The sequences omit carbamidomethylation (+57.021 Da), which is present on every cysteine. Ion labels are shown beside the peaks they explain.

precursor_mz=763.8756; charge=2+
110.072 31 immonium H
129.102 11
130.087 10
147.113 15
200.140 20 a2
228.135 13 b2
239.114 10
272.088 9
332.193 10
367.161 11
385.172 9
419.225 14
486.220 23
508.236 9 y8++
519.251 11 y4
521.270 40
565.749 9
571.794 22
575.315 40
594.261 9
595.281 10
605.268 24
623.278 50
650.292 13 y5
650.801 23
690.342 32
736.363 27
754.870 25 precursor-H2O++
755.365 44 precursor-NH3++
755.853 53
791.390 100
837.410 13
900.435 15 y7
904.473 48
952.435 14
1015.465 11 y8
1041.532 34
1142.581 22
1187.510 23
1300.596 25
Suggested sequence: QVLGNDHLMSQER (confidence 0.90)
Mods: none; Theoretical neutral mass: 1525.7307 Da; Explained intensity: 21%; Bond coverage: 5 of 12; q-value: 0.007; Protein match: Phycobilisome 32.1 kDa linker polypeptide, phycocyanin-associated, rod 2 (cpcC2, P73204); Position in protein: 42-54; Taxon: Synechocystis sp.; Neutral mass: 1525.737 Da; Order not fixed by the main ion series: Q1-V2, L3-N5, H7-L8, S10-R13

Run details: The material is from Synechocystis sp. PCC 6803 substr. GT-I. Experimental condition: strain: PCC 6803 substrain GT-I; material: cells; medium: BG-11; setting: turbidostat photobioreactor, artificial day-night light regime, 7% CO2. The digestion used trypsin. Tandem mass spectra were obtained on Q Exactive HF by means of HCD fragmentation.